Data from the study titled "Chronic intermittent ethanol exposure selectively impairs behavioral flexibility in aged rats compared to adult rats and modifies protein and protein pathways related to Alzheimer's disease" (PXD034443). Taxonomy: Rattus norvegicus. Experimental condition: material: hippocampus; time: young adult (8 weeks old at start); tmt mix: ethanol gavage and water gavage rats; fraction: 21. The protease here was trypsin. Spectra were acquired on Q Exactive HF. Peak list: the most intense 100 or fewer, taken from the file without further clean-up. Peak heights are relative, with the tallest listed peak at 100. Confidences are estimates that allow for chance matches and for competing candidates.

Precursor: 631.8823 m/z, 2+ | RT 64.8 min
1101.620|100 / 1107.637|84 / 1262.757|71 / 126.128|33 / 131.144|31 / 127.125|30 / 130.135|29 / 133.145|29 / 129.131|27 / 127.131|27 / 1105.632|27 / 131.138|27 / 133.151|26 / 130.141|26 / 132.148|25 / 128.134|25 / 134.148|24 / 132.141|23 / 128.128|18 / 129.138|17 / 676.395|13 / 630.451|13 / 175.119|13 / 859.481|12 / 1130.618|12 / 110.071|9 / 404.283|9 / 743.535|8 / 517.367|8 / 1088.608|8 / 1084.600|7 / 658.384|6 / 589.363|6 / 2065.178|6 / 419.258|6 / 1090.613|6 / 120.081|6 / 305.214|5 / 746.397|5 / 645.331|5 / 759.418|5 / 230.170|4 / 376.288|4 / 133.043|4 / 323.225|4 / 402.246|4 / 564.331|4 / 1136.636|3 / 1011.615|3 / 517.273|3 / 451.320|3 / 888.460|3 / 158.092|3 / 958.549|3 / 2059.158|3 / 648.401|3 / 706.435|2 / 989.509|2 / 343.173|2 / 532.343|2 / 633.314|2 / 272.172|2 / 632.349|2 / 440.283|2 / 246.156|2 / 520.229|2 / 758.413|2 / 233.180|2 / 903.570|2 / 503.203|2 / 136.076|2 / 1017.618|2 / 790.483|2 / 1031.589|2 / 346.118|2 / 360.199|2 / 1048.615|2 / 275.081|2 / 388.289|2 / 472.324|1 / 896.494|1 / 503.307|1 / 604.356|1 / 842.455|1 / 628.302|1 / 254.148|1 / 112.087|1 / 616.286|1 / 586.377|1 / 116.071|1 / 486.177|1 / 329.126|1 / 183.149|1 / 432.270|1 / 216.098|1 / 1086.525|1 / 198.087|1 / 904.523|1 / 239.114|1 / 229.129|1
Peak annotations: 175.119 y_1 +R, 246.156 y_2 +A, 360.199 y_3 +N, 520.229 y_4 +C[+57.0215], 746.397 y_6 +LL, 859.481 y_7 +L, 404.283 b_1 +[+304.2071]-V, 517.367 b_2 +L, 743.535 b_4 +LL, 903.570 b_5 +C[+57.0215], 158.092 y_1-NH3, 229.129 y_2-NH3, 343.173 y_3-NH3, 503.203 y_4-NH3, 616.286 y_5-NH3, 842.455 y_7-NH3, 376.288 a_1, 1262.757 parent, 112.087 immonium R-NH3, 133.043 immonium C(cam), 305.214 intact tag, 126.128 reporter ion, 127.125 reporter ion, 127.131 reporter ion, 128.128 reporter ion, 128.134 reporter ion, 129.131 reporter ion, 129.138 reporter ion, 130.135 reporter ion, 130.141 reporter ion, 131.138 reporter ion, 131.144 reporter ion, 132.141 reporter ion, 132.148 reporter ion, 133.145 reporter ion, 133.151 reporter ion, 134.148 reporter ion
Top hit: [+304.2071]-VLLLC[+57.0215]NAR (very likely, 90%)
Modified residues: a TMTpro tag on the N-terminus and carbamidomethylation on C5 | Elemental formula: C49[13C]7H100N14[15N]2O14S | Share of listed intensity explained: 58% | Backbone bonds with an ion: 6 of 7 | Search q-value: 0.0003 | Precursor neutral mass: 1261.750 Da | Order not fixed by the main ion series: none